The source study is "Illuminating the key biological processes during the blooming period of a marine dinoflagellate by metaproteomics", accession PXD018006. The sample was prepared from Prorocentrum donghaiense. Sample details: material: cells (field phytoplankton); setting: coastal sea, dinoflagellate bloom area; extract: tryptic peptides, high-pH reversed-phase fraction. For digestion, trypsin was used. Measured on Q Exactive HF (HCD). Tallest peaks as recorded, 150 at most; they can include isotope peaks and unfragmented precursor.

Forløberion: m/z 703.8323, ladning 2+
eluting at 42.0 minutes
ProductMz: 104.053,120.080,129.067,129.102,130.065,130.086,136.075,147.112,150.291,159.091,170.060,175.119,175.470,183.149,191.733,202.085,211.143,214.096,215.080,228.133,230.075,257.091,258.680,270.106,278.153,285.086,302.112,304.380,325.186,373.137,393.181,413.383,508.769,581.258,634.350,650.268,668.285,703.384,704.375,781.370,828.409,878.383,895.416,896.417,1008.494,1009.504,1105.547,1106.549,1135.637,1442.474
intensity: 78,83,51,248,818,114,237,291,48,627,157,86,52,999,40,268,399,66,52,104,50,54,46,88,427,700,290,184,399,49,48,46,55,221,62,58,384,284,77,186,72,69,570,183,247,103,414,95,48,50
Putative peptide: WDPLNLSSTDMK - 0.99
Calculated monoisotopic mass: 1405.6548 Da
Mass error: -3.4 ppm
Intensity explained: 63%
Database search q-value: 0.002
Protein match: Uncharacterized protein (PCOR1329_LOCUS42491, A0ABN9TUJ9)
Residues: 138-149
Observed mass: 1405.650 Da
Residues the ladder does not order: W1-D2, S8-T9
Marked peaks: 104.05 M immonium; 129.10 y1-H2O; 130.09 y1-NH3; 147.11 y1; 159.09 W immonium; 183.15 int(PL-CO); 211.14 int(PL); 228.13 int(LN); 278.15 y2; 302.11 b2; 325.19 int(PLN); 393.18 y3; 581.26 y5; 650.27 y6-H2O; 668.29 y6; 781.37 y7; 878.38 y8-NH3; 895.42 y8; 896.42 y8 13C; 1008.49 y9; 1009.50 y9 13C; 1105.55 y10; 1106.55 y10 13C